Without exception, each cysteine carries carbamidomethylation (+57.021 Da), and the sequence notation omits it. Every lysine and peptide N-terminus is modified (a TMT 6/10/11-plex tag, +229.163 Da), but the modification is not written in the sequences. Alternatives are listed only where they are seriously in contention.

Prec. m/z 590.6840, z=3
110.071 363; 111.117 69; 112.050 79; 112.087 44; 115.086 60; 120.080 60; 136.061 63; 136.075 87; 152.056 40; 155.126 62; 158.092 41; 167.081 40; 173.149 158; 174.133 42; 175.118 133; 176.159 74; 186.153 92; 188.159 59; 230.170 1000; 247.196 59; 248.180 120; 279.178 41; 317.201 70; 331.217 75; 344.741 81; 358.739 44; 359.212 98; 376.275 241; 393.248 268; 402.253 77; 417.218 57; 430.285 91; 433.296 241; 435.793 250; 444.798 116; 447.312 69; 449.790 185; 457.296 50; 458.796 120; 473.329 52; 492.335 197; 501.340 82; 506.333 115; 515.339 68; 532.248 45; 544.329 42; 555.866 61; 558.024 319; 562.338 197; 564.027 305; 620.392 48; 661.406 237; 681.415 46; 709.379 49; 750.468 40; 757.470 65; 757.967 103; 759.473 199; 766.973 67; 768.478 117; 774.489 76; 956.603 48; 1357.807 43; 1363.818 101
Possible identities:
  EKS[Phospho]LIVEGK - high
Elemental formula: C68[13C]12H140N14[15N]3O24P
Calculated mass: 1769.0308 Da
Intensity explained: 44%
Cleavages seen: 7 of 8
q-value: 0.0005
Source protein: Protein DEK (DEK, P35659)
Organism: Homo sapiens
Measured neutral mass: 1769.030 Da
Order taken from the database: S3-L4
Peak annotations:
mz,ion
230.170,tag ion
331.217,a1
358.739,b2²⁺
359.212,b1
376.275,y1
393.248,b3-H3PO4²⁺
433.296,y2
449.790,b4-H3PO4²⁺
506.333,b5-H3PO4²⁺
544.329,y3-H2O
555.866,b6-H3PO4²⁺
558.024,parent-H3PO4³⁺
562.338,y3
620.392,b7-H3PO4²⁺
661.406,y4
757.470,y5-NH3
774.489,y5
956.603,y7-H3PO4

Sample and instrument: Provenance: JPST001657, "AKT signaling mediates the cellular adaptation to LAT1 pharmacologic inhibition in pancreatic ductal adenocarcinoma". Source organism: Homo sapiens. Enzyme used for proteolysis: trypsin. Spectra were acquired on Q Exactive.